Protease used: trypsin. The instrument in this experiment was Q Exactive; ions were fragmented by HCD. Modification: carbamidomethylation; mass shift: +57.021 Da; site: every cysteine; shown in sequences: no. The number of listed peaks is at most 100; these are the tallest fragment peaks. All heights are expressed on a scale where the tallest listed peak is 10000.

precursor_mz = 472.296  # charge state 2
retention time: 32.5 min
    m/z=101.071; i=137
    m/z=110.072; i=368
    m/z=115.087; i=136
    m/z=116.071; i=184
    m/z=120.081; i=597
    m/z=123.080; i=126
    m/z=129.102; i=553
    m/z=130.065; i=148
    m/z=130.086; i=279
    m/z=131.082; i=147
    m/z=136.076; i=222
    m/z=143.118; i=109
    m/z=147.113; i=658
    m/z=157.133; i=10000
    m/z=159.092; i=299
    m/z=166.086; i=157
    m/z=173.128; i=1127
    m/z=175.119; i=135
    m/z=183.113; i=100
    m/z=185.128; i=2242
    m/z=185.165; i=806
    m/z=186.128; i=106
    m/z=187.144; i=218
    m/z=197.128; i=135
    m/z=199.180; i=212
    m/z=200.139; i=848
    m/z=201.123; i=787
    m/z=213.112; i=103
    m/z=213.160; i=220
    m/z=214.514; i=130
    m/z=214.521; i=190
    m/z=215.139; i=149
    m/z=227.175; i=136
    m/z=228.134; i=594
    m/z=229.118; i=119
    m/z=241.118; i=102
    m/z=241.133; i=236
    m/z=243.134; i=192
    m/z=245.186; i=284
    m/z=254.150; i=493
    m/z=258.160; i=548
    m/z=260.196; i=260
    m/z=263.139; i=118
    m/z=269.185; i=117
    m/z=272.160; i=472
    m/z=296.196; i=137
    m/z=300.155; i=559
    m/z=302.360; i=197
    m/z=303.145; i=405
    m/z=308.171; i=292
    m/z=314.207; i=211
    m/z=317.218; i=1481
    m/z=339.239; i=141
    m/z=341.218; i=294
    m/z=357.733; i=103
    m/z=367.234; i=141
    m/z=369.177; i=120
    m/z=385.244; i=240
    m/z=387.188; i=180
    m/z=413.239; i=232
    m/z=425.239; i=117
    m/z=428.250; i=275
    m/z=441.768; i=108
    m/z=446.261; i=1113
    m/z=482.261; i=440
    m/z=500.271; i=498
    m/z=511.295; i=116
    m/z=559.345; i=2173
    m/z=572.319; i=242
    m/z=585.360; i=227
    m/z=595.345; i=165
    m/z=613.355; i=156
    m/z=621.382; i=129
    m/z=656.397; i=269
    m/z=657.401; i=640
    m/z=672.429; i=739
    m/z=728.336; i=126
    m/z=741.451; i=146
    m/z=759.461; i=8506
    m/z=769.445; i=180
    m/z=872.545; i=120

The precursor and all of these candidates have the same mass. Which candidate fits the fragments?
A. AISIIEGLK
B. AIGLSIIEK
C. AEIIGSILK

Choice A, AISIIEGLK. Matched b and y ions stand at 11 for A, 4 for B and 3 for C.

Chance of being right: 99%
Annotated peaks: 129.102 is y1-18, 130.086 is y1-17, 147.113 is y1, 157.133 is a2, 173.128 is internal IS-28, 183.113 is internal IS-18, 185.128 is b2, 199.180 is internal II-28, 201.123 is internal IS, 215.139 is internal IE-28, 227.175 is internal II, 243.134 is internal IE, 254.150 is b3-18, 260.196 is y2, 272.160 is b3, 296.196 is internal ISI-18, 300.155 is internal IEG, 314.207 is internal ISI, 317.218 is y3, 367.234 is b4-18, 385.244 is b4, 413.239 is internal IIEG, 428.250 is y4-18, 446.261 is y4, 559.345 is y5, 672.429 is y6, 741.451 is y7-18, 759.461 is y7, 872.545 is y8